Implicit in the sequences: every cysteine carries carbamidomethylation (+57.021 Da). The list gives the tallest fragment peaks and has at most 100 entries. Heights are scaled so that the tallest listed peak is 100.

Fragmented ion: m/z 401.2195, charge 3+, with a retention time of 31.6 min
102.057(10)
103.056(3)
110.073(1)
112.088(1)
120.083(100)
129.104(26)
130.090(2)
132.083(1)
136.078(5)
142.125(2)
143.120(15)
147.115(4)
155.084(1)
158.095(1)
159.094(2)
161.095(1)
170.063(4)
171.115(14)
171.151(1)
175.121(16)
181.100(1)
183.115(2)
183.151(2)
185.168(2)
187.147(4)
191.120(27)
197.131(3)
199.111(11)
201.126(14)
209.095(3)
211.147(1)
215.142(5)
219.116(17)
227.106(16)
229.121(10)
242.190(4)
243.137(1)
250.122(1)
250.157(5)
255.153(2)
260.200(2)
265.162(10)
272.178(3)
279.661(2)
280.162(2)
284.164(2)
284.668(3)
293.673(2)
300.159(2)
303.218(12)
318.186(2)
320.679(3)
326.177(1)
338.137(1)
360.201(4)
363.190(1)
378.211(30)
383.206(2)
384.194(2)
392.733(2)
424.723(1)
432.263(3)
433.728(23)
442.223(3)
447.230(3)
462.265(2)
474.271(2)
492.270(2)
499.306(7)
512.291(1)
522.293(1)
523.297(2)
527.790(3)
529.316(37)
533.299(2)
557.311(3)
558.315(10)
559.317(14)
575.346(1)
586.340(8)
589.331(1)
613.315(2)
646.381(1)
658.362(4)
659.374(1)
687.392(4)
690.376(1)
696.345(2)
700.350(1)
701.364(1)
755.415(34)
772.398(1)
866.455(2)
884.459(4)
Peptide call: FAVEPEPEKR
Match probability: 99%
Precursor error: +18.9 ppm; Cleavages seen: 9 of 9; Source protein: SPJ_0845 family protein (RAK27_05985, A0AAW9JZY5); Measured neutral mass: 1200.637 Da
Peak assignments: {"immonium E": 102.057, "immonium R-NH3": 112.088, "immonium F": 120.083, "int. AV-CO": 143.120, "y1-NH3": 158.095, "int. AV": 171.115, "y1": 175.121, "a2": 191.120, "int. EP-CO": 199.111, "int. VE-CO": 201.126, "int. EP-H2O": 209.095, "b2": 219.116, "int. EP": 227.106, "int. VE": 229.121, "y4^2+": 265.162, "int. AVE": 300.159, "y2": 303.218, "b3": 318.186, "y5-H2O^2+": 320.679, "int. VEP": 326.177, "y6^2+": 378.211, "y3": 432.263, "y7-H2O^2+": 433.728, "b4": 447.230, "y8^2+": 492.270, "y4-NH3": 512.291, "y9^2+": 527.790, "y4": 529.316, "y5": 658.362, "y6": 755.415, "y7-H2O": 866.455, "y7": 884.459}

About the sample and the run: The digest was prepared with trypsin. Instrument used: Q Exactive HF-X. Fragmentation used: HCD.